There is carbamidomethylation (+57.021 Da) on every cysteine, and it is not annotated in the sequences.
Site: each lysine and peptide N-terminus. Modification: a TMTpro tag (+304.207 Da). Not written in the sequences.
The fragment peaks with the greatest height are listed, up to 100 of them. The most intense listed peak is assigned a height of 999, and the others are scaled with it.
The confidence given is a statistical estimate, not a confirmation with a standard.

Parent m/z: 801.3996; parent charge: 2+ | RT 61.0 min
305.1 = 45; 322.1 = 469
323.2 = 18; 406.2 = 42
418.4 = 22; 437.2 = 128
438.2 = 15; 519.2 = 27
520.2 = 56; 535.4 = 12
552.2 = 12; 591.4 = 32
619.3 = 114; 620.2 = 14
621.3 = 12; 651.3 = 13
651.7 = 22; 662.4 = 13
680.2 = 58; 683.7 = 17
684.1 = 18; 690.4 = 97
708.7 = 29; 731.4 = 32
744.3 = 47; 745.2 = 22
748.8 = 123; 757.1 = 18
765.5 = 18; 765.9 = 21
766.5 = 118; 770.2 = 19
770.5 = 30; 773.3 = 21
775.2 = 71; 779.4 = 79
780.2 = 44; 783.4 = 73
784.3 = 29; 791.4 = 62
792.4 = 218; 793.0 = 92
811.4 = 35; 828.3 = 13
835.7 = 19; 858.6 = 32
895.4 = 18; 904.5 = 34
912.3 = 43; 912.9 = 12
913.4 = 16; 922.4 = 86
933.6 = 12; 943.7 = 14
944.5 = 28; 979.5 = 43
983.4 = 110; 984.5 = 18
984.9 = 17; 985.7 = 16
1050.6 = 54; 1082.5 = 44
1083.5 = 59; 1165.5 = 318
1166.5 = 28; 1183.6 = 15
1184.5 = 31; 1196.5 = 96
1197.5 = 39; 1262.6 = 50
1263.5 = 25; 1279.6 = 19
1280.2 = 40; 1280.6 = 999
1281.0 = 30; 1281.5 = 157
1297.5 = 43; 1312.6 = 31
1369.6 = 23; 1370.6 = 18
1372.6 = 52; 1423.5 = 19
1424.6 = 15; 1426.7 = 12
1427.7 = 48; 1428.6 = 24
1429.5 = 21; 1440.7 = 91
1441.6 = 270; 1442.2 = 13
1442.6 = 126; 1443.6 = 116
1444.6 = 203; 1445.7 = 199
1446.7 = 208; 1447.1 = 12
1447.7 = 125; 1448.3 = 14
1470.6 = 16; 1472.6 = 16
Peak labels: [(322.1, "y2+ +FR"), (437.2, "y3+ +D"), (552.2, "y4+ +D"), (680.2, "y6+ +GA"), (811.4, "y7+ +M"), (912.3, "y8+ +T"), (983.4, "y9+ +A"), (1082.5, "y10+ +V"), (1196.5, "y11+ +N"), (406.2, "b1+ +T"), (520.2, "b2+ +N"), (619.3, "b3+ +V"), (690.4, "b4+ +A"), (791.4, "b5+ +T"), (922.4, "b6+ +M"), (979.5, "b7+ +G"), (1050.6, "b8+ +A"), (1165.5, "b9+ +D"), (1280.6, "b10+ +D"), (1427.7, "b11+ +F"), (305.1, "y2-NH3+"), (773.3, "b5-H2O+"), (904.5, "b6-H2O+"), (1262.6, "b10-H2O+"), (591.4, "a3+"), (792.4, "precursor-H2O++"), (438.2, "y3+ iso1"), (620.2, "b3+ iso1"), (984.5, "y9+ iso1"), (1166.5, "b9+ iso1"), (1197.5, "y11+ iso1"), (1428.6, "b11+ iso1")]
Top hit: TNVATMGADDFR
Reliability: confident, 99%
Error: +0.4 ppm
Matched intensity: 51%
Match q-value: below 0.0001
Neutral mass: 1600.785 Da
Order taken from the database: none

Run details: Sampled organism(s): Streptomyces formicae. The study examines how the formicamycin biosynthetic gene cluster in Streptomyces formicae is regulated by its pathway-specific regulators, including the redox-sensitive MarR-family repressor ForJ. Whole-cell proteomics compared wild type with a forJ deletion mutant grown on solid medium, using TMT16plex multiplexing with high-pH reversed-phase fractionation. The sample: material: whole-cell biomass; medium: SFM agar; time: 5 days growth. Digestion protease: trypsin. Acquired on Orbitrap Eclipse with CID. MS2 resolution: low (0.5 m/z tolerance).